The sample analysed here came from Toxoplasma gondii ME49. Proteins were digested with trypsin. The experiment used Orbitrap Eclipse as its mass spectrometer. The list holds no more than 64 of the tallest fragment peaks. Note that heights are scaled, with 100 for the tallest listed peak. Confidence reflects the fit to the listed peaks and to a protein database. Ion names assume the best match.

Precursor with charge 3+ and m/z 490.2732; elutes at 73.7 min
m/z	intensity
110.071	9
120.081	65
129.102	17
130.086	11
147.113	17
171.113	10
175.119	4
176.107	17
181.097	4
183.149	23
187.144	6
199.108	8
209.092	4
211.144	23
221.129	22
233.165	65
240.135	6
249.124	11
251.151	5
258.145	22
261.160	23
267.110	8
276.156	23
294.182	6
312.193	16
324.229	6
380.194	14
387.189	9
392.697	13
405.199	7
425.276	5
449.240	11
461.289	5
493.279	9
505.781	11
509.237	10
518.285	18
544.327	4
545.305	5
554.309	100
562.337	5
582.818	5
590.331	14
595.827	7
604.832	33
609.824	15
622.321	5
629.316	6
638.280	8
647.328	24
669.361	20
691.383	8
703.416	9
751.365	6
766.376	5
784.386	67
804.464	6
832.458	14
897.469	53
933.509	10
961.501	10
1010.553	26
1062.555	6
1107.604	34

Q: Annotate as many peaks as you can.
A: {"110.07": "H immonium", "120.08": "F immonium", "129.10": "y1-H2O", "130.09": "y1-NH3", "147.11": "y1", "171.11": "int(TP-CO)", "181.10": "int(TP-H2O)", "183.15": "int(PL-CO)", "199.11": "int(TP)", "211.14": "int(PL)", "221.13": "int(FT-CO)", "233.17": "a2", "249.12": "int(FT)", "251.15": "int(LH)", "258.15": "y2-H2O", "261.16": "b2", "267.11": "int(HE)", "276.16": "y2", "294.18": "int(TPL-H2O)", "312.19": "int(TPL)", "324.23": "int(PLL)", "380.19": "int(LHE)", "387.19": "y3-H2O", "392.70": "y6++", "405.20": "y3", "425.28": "int(TPLL)", "449.24": "y7++", "461.29": "int(PLLH)", "493.28": "int(LLHE)", "505.78": "y8++", "509.24": "int(HEIE)", "518.29": "y4", "545.31": "y9-H2O++", "554.31": "y9++", "590.33": "int(PLLHE)", "595.83": "y10-H2O++", "604.83": "y10++", "629.32": "y5-H2O", "647.33": "y5", "669.36": "y11-H2O++", "703.42": "int(PLLHEI)", "766.38": "y6-H2O", "784.39": "y6", "897.47": "y7", "1010.55": "y8", "1107.60": "y9"}

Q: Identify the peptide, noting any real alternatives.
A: IFTPLLHEIEEK (confident, 99%)

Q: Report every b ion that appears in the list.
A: b2.